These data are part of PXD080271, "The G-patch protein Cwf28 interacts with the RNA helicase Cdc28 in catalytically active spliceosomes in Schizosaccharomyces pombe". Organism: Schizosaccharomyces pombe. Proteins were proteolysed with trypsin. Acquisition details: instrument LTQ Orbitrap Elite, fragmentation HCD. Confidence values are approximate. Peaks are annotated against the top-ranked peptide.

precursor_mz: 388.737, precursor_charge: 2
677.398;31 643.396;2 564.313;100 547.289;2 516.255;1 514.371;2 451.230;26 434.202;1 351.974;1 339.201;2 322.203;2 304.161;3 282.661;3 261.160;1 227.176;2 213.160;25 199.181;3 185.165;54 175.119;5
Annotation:
261.16	y2
564.31	y5
282.66	y5++
677.40	y6
339.20	y6++
213.16	b2
547.29	y5-NH3
185.17	a2
Call: VLFGVNK
Probability correct: 90%
Calculated monoisotopic mass: 775.4592 Da
Backbone bonds with an ion: 3 of 6
Protein match: Uncharacterized mitochondrial carrier C227.03c (SPAC227.03c, Q9UTD6)
Species: Schizosaccharomyces pombe